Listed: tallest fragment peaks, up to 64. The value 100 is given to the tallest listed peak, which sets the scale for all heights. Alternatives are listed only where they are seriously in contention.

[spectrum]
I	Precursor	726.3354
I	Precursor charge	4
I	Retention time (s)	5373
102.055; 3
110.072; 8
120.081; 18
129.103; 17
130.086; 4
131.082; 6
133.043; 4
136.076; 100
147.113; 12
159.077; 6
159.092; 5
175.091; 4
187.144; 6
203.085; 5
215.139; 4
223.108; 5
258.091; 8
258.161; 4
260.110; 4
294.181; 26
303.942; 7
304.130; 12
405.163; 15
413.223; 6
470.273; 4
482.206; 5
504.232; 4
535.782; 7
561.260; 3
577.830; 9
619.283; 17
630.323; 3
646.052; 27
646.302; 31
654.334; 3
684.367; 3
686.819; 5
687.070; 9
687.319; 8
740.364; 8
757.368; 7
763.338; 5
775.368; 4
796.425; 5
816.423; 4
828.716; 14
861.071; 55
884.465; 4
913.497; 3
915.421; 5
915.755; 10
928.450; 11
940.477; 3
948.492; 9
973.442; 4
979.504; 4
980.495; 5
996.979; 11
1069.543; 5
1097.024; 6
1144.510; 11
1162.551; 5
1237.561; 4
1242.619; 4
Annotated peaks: y1+ +K (147.113), y2+ +F (294.181), y12++ (757.368), y16++ (928.450), y17++ +H (996.979), y19++ +SL (1097.024), y20++ +M (1162.551), y20+++ (775.368), y21+++ +C(+57.02) (828.716), y22+++ +P (861.071), y22++++ (646.052), y23+++ +Y (915.421), y23++++ (686.819), b2+ +AS (159.077), y1-H2O+ (129.103), y1-NH3+ (130.086), b3-H2O+ (304.130), a2+ (131.082), internal PC(+57.02) (258.091), imm. H (110.072), imm. F (120.081), imm. C(cam) (133.043), imm. Y (136.076), y22++++ 13C (646.302), y23++++ 13C (687.070), y23++++ 13C2 (687.319), y23+++ 13C (915.755)
Interpretation: ASYPC(+57.02)MSLHGGIDQYDRDSIINDFK (90%)
Monoisotopic mass: 2901.3062 Da; Backbone bonds with an ion: 10 of 24; From protein: Probable ATP-dependent RNA helicase DDX46 (Ddx46, Q569Z5); Taxon: Mus musculus; Residues the ladder does not order: A1-S2, S7-L8, G10-D13, Q14-D23

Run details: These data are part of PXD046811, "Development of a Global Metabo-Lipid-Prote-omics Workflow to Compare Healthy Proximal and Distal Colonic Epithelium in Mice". The sample originates from Mus musculus. Conditions of this sample: genotype: wild type; health: healthy. The digestion used trypsin. The spectra come from Q Exactive HF-X, and fragmentation was by HCD.